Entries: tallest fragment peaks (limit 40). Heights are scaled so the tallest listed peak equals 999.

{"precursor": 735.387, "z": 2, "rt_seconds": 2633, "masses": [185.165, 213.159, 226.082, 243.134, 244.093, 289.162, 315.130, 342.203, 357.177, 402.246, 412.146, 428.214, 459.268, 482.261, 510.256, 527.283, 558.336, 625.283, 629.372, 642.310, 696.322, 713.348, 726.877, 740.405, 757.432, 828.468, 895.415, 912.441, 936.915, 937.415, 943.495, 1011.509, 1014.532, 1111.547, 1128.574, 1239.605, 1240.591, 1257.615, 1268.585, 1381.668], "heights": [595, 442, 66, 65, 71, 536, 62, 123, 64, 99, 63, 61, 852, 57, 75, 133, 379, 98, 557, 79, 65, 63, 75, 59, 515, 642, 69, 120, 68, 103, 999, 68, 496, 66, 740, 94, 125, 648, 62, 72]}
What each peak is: 185.165 = a2; 213.159 = b2; 226.082 = internal EN-H2O; 243.134 = internal LE; 244.093 = internal EN; 289.162 = y3; 315.130 = internal ENA; 342.203 = b3; 357.177 = internal LEN; 402.246 = y4; 428.214 = internal LENA; 459.268 = y5; 510.256 = b5-NH3; 527.283 = b5; 558.336 = y6; 625.283 = b6-NH3; 629.372 = y7; 642.310 = b6; 696.322 = b7-NH3; 713.348 = b7; 726.877 = prec-NH3(2+); 740.405 = y8-NH3; 757.432 = y8; 828.468 = y9; 895.415 = b9-NH3; 912.441 = b9; 943.495 = y10; 1011.509 = b10; 1014.532 = y11; 1111.547 = y12-NH3; 1128.574 = y12; 1239.605 = y13-H2O; 1240.591 = y13-NH3; 1257.615 = y13
Peptide call: VLENADAQAVGIGGR - 99%
Elemental formula: C61H104N20O22 | Calculated monoisotopic mass: 1468.7634 Da | Cleavages seen: 11 of 14 | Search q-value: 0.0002 | Observed mass: 1468.759 Da

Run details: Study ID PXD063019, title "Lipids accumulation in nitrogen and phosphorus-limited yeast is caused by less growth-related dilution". Organisms in this study: Yarrowia lipolytica and Rhodotorula toruloides. Sample conditions: strain: IFO0880; material: cells; method: label-free data-dependent acquisition, Orbitrap Fusion Lumos. Digestion of the proteins employed trypsin. Fragmented by HCD.